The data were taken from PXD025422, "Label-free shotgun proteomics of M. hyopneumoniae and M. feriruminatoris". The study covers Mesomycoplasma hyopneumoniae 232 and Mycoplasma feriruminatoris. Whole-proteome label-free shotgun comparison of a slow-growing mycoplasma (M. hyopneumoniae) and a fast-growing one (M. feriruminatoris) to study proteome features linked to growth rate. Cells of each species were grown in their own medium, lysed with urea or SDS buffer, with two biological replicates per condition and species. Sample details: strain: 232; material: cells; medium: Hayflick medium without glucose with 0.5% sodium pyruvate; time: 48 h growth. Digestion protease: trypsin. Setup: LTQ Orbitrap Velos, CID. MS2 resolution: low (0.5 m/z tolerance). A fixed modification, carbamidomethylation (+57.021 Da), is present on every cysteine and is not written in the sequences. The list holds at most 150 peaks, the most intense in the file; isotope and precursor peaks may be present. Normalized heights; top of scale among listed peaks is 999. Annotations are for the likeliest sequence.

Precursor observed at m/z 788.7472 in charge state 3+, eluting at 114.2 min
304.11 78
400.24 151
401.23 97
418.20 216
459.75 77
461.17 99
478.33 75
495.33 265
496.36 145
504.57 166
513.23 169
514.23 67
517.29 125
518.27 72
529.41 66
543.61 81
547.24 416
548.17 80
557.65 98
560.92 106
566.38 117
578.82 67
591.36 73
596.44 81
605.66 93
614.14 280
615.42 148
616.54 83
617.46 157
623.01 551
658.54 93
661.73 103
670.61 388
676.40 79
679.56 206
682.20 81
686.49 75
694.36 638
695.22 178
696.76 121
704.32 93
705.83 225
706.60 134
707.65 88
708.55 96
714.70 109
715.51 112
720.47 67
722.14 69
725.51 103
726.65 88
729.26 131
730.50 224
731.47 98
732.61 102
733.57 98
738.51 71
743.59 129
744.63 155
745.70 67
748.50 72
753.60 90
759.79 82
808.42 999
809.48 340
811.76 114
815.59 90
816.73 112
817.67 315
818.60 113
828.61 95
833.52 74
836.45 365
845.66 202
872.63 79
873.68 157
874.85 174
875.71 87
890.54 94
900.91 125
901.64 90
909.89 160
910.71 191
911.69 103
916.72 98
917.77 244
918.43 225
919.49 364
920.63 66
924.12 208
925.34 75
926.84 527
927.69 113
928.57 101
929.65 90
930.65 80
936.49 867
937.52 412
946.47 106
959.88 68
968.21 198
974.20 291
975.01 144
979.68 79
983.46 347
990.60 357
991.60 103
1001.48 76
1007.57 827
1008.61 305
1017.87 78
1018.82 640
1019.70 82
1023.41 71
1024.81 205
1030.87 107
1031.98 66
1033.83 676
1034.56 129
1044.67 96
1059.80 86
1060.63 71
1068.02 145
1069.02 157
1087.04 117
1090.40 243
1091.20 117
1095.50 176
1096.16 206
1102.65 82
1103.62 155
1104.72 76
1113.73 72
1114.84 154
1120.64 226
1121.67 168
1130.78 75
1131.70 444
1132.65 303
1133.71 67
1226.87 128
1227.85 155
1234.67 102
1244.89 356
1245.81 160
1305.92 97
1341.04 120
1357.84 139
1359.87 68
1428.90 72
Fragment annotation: y2 304.11, y3 418.20, y4 547.24, y5 694.36, y6 808.42, y7 936.49, y8 1007.57, y9 1120.64, y10^2+ 617.46, y13^2+ 811.76, y15^2+ 926.84, y16^2+ 983.46, y17^2+ 1033.83, y18^2+ 1090.40, b4 400.24, b5 513.23, b7 743.59, b8 890.54, b9 1018.82, b10 1131.70, b10^2+ 566.38, b11 1244.89, b11^2+ 623.01, b12 1357.84, b12^2+ 679.56, b13 1428.90, b15^2+ 836.45, b16^2+ 909.89, y4-18 529.41, y5-18 676.40, b6-18 596.44, b8-18 872.63, b9-17 1001.48, b10-18 1113.73, b12-18^2+ 670.61, b17^2+ or y16-18^2+ 974.20, b5 M+1 514.23, y4 M+1 548.17, y5 M+1 695.22, y6 M+1 809.48, y7 M+1 937.52, y8 M+1 1008.61, b9 M+1 1019.70, y9 M+1 1121.67, b10 M+1 1132.65, b11 M+1 1245.81
Leading candidate: ANLTLTEFQILLAQNFENER - almost certain, 99%
Mods: none
Molecular formula: C105H166N28O34
Error: +3.2 ppm
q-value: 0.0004
Measured neutral mass: 2363.220 Da
Residues the ladder does not order: A1-N2, T6-E7, E19-R20